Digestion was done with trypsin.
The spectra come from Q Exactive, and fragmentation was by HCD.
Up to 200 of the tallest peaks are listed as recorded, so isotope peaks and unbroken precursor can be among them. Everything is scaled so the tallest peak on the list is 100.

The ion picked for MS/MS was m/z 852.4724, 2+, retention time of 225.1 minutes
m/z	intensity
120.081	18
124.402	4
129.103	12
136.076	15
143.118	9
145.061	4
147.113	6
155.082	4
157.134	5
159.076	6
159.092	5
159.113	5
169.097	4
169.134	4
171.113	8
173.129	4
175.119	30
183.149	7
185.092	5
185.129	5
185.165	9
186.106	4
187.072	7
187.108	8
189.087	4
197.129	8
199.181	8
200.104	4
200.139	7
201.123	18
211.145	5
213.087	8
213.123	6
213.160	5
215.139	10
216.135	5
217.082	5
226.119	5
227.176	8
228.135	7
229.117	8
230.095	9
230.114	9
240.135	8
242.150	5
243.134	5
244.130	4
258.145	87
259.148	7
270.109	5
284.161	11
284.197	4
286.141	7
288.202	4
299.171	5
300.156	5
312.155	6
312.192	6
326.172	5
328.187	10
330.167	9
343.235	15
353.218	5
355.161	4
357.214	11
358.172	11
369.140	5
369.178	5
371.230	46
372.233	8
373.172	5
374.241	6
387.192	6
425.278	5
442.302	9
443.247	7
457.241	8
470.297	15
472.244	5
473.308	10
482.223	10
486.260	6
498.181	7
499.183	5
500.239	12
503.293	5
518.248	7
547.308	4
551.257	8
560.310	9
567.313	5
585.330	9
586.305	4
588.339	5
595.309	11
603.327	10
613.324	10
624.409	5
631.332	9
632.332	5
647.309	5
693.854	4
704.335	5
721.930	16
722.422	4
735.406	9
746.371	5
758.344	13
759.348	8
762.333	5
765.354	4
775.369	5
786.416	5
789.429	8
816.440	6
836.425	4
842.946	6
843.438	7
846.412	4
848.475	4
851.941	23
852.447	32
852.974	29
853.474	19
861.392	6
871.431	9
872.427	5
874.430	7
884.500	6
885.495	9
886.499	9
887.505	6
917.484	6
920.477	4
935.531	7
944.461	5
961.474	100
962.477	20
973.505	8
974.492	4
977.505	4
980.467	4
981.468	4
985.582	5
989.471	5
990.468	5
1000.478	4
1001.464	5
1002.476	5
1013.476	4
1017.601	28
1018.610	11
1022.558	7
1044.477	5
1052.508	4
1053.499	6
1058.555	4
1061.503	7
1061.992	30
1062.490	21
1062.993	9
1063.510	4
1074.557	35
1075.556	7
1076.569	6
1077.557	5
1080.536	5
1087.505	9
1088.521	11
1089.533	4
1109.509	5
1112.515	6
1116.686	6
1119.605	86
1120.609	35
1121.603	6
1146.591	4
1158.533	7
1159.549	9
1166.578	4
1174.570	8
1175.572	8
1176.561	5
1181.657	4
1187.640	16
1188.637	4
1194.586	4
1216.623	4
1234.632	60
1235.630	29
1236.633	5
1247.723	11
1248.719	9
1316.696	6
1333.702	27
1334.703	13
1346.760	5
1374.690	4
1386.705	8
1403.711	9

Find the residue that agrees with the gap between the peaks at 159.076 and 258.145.
The distance between the peaks is 99.069, which fits the residue mass of valine (V), 99.068.

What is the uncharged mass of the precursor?
It is 1702.930 Da, since (m/z − 1.00728) × 2 gives that value.

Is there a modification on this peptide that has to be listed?
No, there is none to report.

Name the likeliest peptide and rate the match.
TGVLVDPSSLFDVQVK
Reliability: fairly confident, 90%

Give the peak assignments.
m/z 120.081: immonium F
m/z 129.103: y1-H2O
m/z 147.113: y1
m/z 159.076: b2
m/z 240.135: b3-H2O
m/z 258.145: b3
m/z 259.148: b3 13C
m/z 312.155: int(VDP)
m/z 328.187: int(LVD)
m/z 343.235: a4
m/z 353.218: b4-H2O
m/z 357.214: y3-NH3
m/z 371.230: b4
m/z 372.233: b4 13C
m/z 374.241: y3
m/z 442.302: a5
m/z 470.297: b5
m/z 473.308: y4
m/z 560.310: y10^2
m/z 567.313: b6-H2O
m/z 585.330: b6
m/z 588.339: y5
m/z 647.309: int(PSSLFD)
m/z 735.406: y6
m/z 1022.558: y9
m/z 1119.605: y10
m/z 1120.609: y10 13C
m/z 1121.603: y10 13C2
m/z 1216.623: y11-H2O
m/z 1234.632: y11
m/z 1235.630: y11 13C
m/z 1236.633: y11 13C2
m/z 1333.702: y12
m/z 1334.703: y12 13C